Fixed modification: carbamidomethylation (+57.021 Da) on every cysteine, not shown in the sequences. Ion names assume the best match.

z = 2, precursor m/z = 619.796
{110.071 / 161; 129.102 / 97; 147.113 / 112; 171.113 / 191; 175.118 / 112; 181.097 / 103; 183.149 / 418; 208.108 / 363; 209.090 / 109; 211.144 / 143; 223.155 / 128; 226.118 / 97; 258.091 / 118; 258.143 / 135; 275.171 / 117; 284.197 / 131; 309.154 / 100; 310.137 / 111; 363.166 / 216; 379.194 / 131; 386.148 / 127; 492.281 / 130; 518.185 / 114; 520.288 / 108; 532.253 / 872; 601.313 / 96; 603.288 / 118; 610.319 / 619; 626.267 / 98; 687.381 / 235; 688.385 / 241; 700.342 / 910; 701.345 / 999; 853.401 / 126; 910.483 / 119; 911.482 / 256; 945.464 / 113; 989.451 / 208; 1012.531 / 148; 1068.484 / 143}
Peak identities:
175.118 y1 +R
626.267 y4 +CQY
853.401 y6 +NI
1068.484 y8 +SQ
171.113 b2 +AV
258.143 b3 +S
What it could be:
#1 AVSQNICQYR - probable, 90%
Modified residues: only the fixed ones | Chemical formula: C51H83N17O17S | Share of listed intensity explained: 9% | Bonds covered: 5 of 9 | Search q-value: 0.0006 | Measured neutral mass: 1237.577 Da | Order not shown by the fragments: A1-V2, N5-I6, C7-Y9
Probable co-eluting peptide: QPTPLPAPCQK (2+, m/z 618.82): y1 147.113, b2 226.118, y2 275.171, y4 532.253, y5 603.288, y6 700.342, y8 910.483

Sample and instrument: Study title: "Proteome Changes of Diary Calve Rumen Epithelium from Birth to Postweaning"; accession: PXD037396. The sample was sourced from Bos taurus. Conditions of this sample: strain: Holstein; material: rumen epithelium. The digestion used trypsin. Mass spectrometer: Q Exactive HF. Fragmentation method: HCD.